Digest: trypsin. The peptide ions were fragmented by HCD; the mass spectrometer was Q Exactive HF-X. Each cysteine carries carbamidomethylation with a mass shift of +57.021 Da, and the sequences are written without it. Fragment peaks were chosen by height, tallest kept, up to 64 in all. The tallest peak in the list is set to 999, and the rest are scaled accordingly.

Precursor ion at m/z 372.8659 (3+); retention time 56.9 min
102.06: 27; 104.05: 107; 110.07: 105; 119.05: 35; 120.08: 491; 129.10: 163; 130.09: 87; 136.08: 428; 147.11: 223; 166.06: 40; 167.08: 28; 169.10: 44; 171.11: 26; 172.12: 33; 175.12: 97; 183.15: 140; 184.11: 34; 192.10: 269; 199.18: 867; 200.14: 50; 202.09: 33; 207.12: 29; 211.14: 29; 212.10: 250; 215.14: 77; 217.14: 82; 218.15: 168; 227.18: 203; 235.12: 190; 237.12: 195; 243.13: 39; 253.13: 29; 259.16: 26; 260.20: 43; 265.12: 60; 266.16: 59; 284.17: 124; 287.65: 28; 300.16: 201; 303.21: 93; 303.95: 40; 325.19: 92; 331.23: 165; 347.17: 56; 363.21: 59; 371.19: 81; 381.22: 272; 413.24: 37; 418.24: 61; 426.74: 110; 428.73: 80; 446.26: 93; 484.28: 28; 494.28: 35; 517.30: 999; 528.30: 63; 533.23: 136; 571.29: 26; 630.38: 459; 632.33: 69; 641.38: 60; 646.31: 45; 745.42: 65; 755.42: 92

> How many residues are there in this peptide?
The peptide has 9 residues.

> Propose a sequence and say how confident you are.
{"YTPNIFPHK": 0.99}

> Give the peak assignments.
110.07  H immonium
120.08  F immonium
129.10  y1-H2O
130.09  y1-NH3
136.08  Y immonium
147.11  y1
237.12  a2
265.12  b2
266.16  y2-H2O
284.17  y2
325.19  int. PNI
363.21  y3-H2O
381.22  y3
426.74  y7++
528.30  y4
571.29  b5-H2O
641.38  y5
755.42  y6

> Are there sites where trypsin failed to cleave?
Count: 0.

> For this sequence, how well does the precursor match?
The calculated m/z equals 372.8661; accordingly, the error equals -0.5 ppm.